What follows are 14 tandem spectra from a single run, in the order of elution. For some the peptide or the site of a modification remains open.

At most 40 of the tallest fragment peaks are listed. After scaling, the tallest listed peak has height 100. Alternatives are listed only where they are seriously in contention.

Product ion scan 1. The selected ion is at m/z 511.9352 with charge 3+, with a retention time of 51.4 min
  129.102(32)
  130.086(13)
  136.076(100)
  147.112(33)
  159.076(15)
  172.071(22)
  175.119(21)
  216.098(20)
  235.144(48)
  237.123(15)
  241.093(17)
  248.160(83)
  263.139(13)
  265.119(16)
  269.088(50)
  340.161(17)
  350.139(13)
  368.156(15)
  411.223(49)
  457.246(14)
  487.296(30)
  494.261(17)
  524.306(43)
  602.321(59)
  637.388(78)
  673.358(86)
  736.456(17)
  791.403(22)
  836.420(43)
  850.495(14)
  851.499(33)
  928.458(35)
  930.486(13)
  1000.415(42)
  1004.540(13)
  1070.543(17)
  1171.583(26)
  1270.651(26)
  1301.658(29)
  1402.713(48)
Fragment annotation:
  147.112 y1 +K
  248.160 y2 +T
  791.403 y7
  928.458 y8 +H
  1070.543 y10 +AA
  1270.651 y12 +VT
  457.246 y13³⁺ +V
  263.139 b2 +YV
  1171.583 b11
  129.102 y1-H2O
  130.086 y1-NH3
  235.144 a2
  136.076 Y immonium
Candidates, best first:
1) YVVTAAHC(+57.02)VIGNTK with an M+1 precursor - very high
Chemical formula: C67H109N19O20S
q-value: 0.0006
Protein: Peptidase S1 domain-containing protein (g.5876, A0A1B6ER95)
Measured neutral mass: 1532.784 Da (M+1 peak)

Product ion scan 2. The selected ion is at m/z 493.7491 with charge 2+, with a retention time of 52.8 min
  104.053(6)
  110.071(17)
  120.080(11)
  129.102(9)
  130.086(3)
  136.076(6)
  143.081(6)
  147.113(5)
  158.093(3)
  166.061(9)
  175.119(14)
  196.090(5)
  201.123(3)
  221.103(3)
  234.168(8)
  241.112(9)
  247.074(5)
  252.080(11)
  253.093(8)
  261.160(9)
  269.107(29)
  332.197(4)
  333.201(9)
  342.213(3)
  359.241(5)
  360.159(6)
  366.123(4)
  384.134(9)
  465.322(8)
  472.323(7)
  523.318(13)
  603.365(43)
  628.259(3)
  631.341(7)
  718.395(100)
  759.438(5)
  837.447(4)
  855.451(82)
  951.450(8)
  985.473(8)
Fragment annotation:
  175.119 y1 +R
  359.241 y3 +LA
  472.323 y4 +L
  603.365 y5 +M
  718.395 y6 +D
  855.451 y7 +H
  269.107 b2 +MH
  384.134 b3 +D
  628.259 b5 +ML
  158.093 y1-NH3
  342.213 y3-NH3
  837.447 y7-H2O
  366.123 b3-H2O
  241.112 a2
  247.074 int(DM)
  253.093 int(HD)
  360.159 int(DML)
  104.053 M immonium
  110.071 H immonium
Candidates, best first:
1) MHDMLLAR - very high
Chemical formula: C41H71N13O11S2
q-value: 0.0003
Measured neutral mass: 985.484 Da

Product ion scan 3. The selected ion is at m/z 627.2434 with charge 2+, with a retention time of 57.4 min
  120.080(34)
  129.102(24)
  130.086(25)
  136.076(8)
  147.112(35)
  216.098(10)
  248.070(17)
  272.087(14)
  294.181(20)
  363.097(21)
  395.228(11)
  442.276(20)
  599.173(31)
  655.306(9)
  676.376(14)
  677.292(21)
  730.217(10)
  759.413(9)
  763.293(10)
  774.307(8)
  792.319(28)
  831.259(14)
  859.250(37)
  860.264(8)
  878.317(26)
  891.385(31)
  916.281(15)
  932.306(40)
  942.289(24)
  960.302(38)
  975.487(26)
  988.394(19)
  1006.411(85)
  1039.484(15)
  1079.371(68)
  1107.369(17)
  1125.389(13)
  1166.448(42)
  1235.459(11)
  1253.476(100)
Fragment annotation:
  147.112 y1 +K
  294.181 y2 +F
  395.228 y3 +T
  655.306 y5 +ME
  792.319 y6 +D(+21.98)
  891.385 y7 +V
  1006.411 y8 +D
  1166.448 y9 +C(+57.02)
  248.070 b2 +SC(+57.02)
  363.097 b3 +D
  599.173 b5 +VD(+21.98)
  730.217 b6 +M
  859.250 b7 +E
  960.302 b8 +T
  1107.369 b9 +F
  129.102 y1-H2O
  130.086 y1-NH3
  774.307 y6-H2O
  988.394 y8-H2O
  942.289 b8-H2O
  831.259 a7
  932.306 a8
  1079.371 a9
  1253.476 parent
  120.080 F immonium
Candidates, best first:
1) SC(+57.02)DVDMETFK plus a sodium ion in place of a proton (+21.982 Da), site not determined - high
Measured neutral mass: 1252.472 Da

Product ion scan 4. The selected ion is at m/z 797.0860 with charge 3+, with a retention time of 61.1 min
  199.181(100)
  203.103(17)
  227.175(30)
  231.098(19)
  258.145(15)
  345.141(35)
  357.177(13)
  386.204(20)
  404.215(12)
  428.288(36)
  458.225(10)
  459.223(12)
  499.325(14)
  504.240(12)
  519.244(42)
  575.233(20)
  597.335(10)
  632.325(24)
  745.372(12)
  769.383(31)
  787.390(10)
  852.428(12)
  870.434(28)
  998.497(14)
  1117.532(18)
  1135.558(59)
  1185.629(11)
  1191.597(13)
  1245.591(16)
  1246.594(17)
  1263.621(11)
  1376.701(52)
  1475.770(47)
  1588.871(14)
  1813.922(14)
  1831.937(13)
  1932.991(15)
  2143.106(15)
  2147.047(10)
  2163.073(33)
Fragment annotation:
  404.215 y3 +EQK
  519.244 y4 +N(+0.98)
  632.325 y5 +I
  769.383 y6 +H
  870.434 y7 +T
  998.497 y8 +Q
  1135.558 y9 +H
  1263.621 y10 +Q
  1376.701 y11 +L
  1475.770 y12 +V
  1588.871 y13 +I
  1831.937 y15 +QD
  1932.991 y16 +T
  2163.073 y18 +TE
  227.175 b2 +II
  258.145 y2-NH3
  386.204 y3-H2O
  1117.532 y9-H2O
  1245.591 y10-H2O
  1246.594 y10-NH3
  1813.922 y15-H2O
  199.181 a2
  203.103 int(TE-CO)
  231.098 int(TE)
  345.141 int(TQD)
  357.177 int(QDI)
  458.225 int(TQDI)
Candidates, best first:
1) IITETQDIVLQHQTHIN(+0.98)EQK - very high
Chemical formula: C103H169N29O36
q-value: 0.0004
Protein: Uncharacterized protein (g.14810, A0A1B6EMM2)
Measured neutral mass: 2388.236 Da

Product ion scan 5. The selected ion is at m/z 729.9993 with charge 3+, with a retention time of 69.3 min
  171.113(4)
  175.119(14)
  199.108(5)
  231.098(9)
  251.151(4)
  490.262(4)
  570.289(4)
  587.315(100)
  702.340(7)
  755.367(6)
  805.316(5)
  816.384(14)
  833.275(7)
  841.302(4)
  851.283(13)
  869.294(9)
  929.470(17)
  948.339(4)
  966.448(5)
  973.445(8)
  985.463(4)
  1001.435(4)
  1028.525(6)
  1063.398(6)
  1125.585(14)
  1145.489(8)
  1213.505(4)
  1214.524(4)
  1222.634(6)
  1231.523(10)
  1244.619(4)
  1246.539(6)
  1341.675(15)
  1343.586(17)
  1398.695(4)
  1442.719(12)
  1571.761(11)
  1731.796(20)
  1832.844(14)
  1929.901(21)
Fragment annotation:
  175.119 y1 +R
  490.262 y4 +TVD
  587.315 y5 +P
  702.340 y6 +D
  816.384 y7 +N
  929.470 y8 +L
  1125.585 y10 +PV
  1222.634 y11 +P
  1571.761 y14 +E(+21.98)TP
  1731.796 y15 +C(+57.02)
  1832.844 y16 +T
  1929.901 y17 +P
  869.294 b7
  1063.398 b9 +PP
  570.289 y5-NH3
  851.283 b7-H2O
  948.339 b8-H2O
  231.098 a2
  841.302 a7
  171.113 int(PT-CO)
  199.108 int(PT)
Candidates, best first:
1) EEPTC(+57.02)ETPPPVLNDPTVDR, carrying a sodium ion in place of a proton (+21.982 Da) at an undetermined site - high
Protein: Uncharacterized protein (g.34836, A0A1B6EXP5)
Measured neutral mass: 2186.976 Da

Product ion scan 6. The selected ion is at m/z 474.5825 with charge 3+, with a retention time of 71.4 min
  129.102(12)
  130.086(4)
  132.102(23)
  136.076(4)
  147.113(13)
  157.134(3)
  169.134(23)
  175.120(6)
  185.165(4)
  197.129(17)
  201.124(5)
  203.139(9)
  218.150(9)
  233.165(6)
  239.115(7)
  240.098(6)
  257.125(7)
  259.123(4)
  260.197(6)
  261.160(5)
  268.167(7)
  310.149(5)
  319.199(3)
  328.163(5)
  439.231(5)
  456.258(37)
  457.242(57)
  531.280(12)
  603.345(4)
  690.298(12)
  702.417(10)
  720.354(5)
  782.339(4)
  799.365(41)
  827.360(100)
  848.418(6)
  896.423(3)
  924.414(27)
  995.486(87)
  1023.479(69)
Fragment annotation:
  132.102 y1 +L
  203.139 y2 +A
  690.298 b6
  827.360 b7 +H
  924.414 b8 +P
  1023.479 b9 +V
  799.365 a7
  995.486 a9
  268.167 int(PVA)
  136.076 Y immonium
Candidates, best first:
1) FGAHNYHPVPVAL - very high
Chemical formula: C68H96N18O16
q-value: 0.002
Measured neutral mass: 1420.726 Da

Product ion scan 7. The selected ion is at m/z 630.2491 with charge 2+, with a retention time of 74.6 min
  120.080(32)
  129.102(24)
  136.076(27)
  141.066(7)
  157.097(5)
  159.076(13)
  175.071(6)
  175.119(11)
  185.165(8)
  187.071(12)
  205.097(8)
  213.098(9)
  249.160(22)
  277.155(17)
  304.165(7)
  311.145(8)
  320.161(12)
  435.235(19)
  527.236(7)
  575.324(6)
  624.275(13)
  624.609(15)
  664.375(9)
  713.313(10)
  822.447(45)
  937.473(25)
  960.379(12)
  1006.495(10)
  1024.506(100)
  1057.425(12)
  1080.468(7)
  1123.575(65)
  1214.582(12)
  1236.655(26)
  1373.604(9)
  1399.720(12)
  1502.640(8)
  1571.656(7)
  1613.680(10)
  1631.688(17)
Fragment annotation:
  213.098 y2 +GH
  527.236 y4 +WQ
  713.313 y5 +W
  960.379 y7 +SC(+57.02)
  1057.425 y8 +P
  175.071 a2
Candidates, best first:
1) DSPSC(+57.02)WWQGH - high
Chemical formula: C55H70N16O17S
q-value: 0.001
Protein: Uncharacterized protein (g.10004, A0A1B6F503)
Measured neutral mass: 1258.484 Da

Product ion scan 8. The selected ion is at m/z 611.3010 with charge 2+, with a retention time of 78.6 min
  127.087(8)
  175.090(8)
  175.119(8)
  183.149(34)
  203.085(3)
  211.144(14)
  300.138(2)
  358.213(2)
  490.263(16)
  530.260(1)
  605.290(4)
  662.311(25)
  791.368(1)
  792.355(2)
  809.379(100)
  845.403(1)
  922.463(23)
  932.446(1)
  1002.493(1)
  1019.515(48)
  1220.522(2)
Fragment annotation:
  175.119 y1 +R
  490.263 y4 +SID
  605.290 y5 +D
  662.311 y6 +G
  809.379 y7 +F
  922.463 y8 +I
  1019.515 y9 +P
  203.085 b2 +AM
  300.138 b3 +P
  791.368 y7-H2O
  792.355 y7-NH3
  1002.493 y9-NH3
  175.090 a2
  183.149 int(PI-CO)
  211.144 int(PI)
  358.213 int(PIF)
  530.260 int(PIFGD)
Candidates, best first:
1) AMPIFGDSIDR - very high
Chemical formula: C53H84N14O17S
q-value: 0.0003
Protein: Mitochondrial fission process protein 1 (g.19534, A0A1B6EPE1)
Measured neutral mass: 1220.587 Da

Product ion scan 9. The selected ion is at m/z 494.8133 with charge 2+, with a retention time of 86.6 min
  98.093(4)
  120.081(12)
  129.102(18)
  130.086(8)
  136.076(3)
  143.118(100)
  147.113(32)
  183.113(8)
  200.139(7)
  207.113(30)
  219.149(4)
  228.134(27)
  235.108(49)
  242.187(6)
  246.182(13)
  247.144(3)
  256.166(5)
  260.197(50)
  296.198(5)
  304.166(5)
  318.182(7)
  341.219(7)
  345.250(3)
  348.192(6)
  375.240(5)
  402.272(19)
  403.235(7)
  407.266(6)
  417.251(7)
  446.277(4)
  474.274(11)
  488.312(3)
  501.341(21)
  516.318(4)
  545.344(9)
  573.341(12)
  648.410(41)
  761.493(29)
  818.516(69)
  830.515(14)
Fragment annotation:
  147.113 y1 +K
  246.182 y2 +V
  345.250 y3 +V
  402.272 y4 +G
  501.341 y5 +V
  648.410 y6 +F
  761.493 y7 +L
  818.516 y8 +G
  228.134 b2 +(+57.02)-LG
  341.219 b3 +L
  129.102 y1-H2O
  130.086 y1-NH3
  143.118 a1
  200.139 a2
  219.149 int(FV-CO)
  247.144 int(FV)
  256.166 int(VGV)
  304.166 int(FVG)
  318.182 int(GLF)
  403.235 int(FVGV)
  417.251 int(GLFV)
  120.081 F immonium
Candidates, best first:
1) (+57.02)-LGLFVGVVK - high
Chemical formula: C48H81N11O11
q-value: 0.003
Protein: MICOS complex subunit MIC13 (g.11060, A0A1B6GB62)
Measured neutral mass: 987.612 Da

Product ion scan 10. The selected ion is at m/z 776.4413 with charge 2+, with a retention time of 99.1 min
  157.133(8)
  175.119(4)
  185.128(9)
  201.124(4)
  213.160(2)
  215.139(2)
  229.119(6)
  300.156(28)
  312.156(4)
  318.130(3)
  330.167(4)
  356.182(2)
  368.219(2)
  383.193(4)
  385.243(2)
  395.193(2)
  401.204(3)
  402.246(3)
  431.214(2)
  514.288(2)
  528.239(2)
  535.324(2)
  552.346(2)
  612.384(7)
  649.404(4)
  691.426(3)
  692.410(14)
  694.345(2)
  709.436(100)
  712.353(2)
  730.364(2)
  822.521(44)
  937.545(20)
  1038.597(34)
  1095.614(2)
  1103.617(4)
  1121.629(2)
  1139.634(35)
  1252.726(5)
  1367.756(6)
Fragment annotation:
  175.119 y1 +R
  402.246 y4 +GGI
  612.384 y6 +PL
  709.436 y7 +P
  822.521 y8 +L
  937.545 y9 +D
  1038.597 y10 +T
  1139.634 y11 +T
  1252.726 y12 +L
  1367.756 y13 +D
  185.128 b2 +AL
  300.156 b3 +D
  514.288 b5 +LT
  730.364 b7 +TD
  692.410 y7-NH3
  1121.629 y11-H2O
  712.353 b7-H2O
  157.133 a2
  201.124 int(LD-CO)
  215.139 int(LT)
  229.119 int(LD)
  312.156 int(DLT-H2O)
  318.130 int(TTD)
  330.167 int(DLT)
  431.214 int(DLTT)
  535.324 int(PPLGGI)
Candidates, best first:
1) ALDLTTDLPPLGGIR - moderate
Measured neutral mass: 1550.868 Da

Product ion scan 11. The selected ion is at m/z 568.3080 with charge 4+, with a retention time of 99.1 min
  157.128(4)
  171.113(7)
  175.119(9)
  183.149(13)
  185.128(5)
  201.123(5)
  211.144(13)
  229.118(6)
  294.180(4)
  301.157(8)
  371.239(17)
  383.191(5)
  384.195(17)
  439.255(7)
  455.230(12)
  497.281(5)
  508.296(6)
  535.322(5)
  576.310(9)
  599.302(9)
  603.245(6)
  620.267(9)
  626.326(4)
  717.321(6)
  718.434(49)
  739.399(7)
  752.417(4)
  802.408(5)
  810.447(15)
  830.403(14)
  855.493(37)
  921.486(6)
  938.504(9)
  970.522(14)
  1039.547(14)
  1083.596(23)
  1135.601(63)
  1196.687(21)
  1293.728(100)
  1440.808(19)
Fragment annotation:
  175.119 y1 +R
  371.239 y3 +PV
  508.296 y4 +H
  718.434 y6 +PI
  855.493 y7 +H
  970.522 y8 +D
  1083.596 y9 +L
  1196.687 y10 +L
  1293.728 y11 +P
  1440.808 y12 +F
  620.267 b5
  717.321 b6 +P
  830.403 b7 +L
  603.245 b5-NH3
  1039.547 b18-H2O²⁺
  802.408 a7
  1135.601 parent²⁺
  183.149 int(IP-CO)
  201.123 int(LD-CO)
  211.144 int(IP)
  229.118 int(LD)
  439.255 int(PLLD)
  576.310 int(PLLDH)
Candidates, best first:
1) YN(+0.98)NNIPLFPLLDHPIHPVR - low
2) YNN(+0.98)NIPLFPLLDHPIHPVR - very low
3) YNNN(+0.98)IPLFPLLDHPIHPVR - very low
Same sequence; the site is what is uncertain.
Protein: Glutathione S-transferase unclassified 1 (g.19215, A0A1B6GPJ0)
Measured neutral mass: 2269.203 Da

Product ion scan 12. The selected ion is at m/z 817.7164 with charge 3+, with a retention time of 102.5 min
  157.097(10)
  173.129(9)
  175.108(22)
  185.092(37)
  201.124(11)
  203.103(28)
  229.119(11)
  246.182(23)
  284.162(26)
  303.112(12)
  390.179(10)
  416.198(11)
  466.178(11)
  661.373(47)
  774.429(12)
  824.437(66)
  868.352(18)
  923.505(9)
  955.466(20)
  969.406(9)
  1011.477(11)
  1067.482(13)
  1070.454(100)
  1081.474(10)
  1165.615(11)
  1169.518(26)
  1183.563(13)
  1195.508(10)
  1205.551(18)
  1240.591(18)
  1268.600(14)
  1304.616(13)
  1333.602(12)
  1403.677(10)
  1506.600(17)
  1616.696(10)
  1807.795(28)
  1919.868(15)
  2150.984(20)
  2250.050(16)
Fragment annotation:
  246.182 y2 +VK
  661.373 y7
  824.437 y8 +Y
  1183.563 y11 +NNM
  203.103 b2 +TT
  1070.454 b9
  1169.518 b10 +V
  185.092 b2-H2O
  284.162 b3-H2O
  175.108 a2
  173.129 int(TV-CO)
  201.124 int(TV)
  229.119 int(VE)
  303.112 int(GGGM)
  466.178 int(NMYG)
Candidates, best first:
1) TTVETLC(+57.02)QDVVNNMYGGGMIVK with a sodium ion in place of a proton (+21.982 Da) (unlocalised) - low
Measured neutral mass: 2450.127 Da

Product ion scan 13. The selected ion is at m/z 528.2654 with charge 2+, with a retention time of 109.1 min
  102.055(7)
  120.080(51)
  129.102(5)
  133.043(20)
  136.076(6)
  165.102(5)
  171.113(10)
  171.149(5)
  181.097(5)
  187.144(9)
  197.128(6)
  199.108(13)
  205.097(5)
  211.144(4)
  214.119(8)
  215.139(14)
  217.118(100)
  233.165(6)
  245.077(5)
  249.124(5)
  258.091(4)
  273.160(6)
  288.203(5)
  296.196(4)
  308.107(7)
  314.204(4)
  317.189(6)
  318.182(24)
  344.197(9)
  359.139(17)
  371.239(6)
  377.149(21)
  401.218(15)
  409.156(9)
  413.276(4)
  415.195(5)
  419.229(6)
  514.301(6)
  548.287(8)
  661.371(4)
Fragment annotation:
  217.118 y2 +PT
  377.149 y3 +C(+57.02)
  171.113 b2 +LG
  318.182 b3 +F
  102.055 y1-H2O
  199.108 y2-H2O
  359.139 y3-H2O
  514.301 b5-H2O
  661.371 b6-H2O
  187.144 int(LT-CO)
  197.128 int(LT-H2O)
  205.097 int(GF)
  215.139 int(LT)
  249.124 int(TF)
  258.091 int(C(+57.02)P)
  308.107 int(FC(+57.02))
  409.156 int(TFC(+57.02))
  419.229 int(GFLT)
  120.080 F immonium
  133.043 C(cam) immonium
Candidates, best first:
1) LGFLTFC(+57.02)PT - high
Chemical formula: C50H74N10O13S
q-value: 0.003
Measured neutral mass: 1054.516 Da

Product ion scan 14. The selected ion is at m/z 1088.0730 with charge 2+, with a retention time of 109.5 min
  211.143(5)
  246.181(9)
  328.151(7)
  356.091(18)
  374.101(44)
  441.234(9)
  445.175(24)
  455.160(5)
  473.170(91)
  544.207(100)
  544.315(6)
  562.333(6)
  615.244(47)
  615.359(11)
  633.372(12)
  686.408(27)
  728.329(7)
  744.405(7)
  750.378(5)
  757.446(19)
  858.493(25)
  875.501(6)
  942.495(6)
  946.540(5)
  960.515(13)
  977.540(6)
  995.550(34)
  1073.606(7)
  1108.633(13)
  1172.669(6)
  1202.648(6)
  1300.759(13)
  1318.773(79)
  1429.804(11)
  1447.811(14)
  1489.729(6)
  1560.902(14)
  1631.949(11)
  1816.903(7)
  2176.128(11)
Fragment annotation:
  246.181 y2 +VK
  686.408 y6
  757.446 y7 +A
  858.493 y8 +T
  995.550 y9 +H
  1108.633 y10 +L
  1318.773 y12 +PL
  1447.811 y13 +E
  1560.902 y14 +L
  1631.949 y15 +A
  374.101 b3 +C(+39.99)TE
  473.170 b4 +V
  544.207 b5 +A
  615.244 b6 +A
  728.329 b7 +L
  1489.729 b14
  977.540 y9-H2O
  1300.759 y12-H2O
  1429.804 y13-H2O
  356.091 b3-H2O
  455.160 b4-H2O
  445.175 a4
  211.143 int(PL)
  328.151 int(PTE)
  441.234 int(PTEI)
  562.333 int(PLLHT)
  633.372 int(PLLHTA)
Candidates, best first:
1) C(+39.99)TEVAALEPLLHTAPTEIVK - moderate
Measured neutral mass: 2174.131 Da

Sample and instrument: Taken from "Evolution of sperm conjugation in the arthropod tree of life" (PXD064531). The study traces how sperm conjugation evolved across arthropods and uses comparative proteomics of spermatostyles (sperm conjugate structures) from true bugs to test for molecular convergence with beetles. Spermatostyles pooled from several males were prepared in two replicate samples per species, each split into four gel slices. Recorded for this sample: organism: Cuerna striata; material: spermatostyles (pooled from several males); extract: SDS-PAGE gel slice, in-gel tryptic digest; fraction: gel slice 4. Proteins were digested with trypsin. Recorded on Orbitrap Fusion Lumos.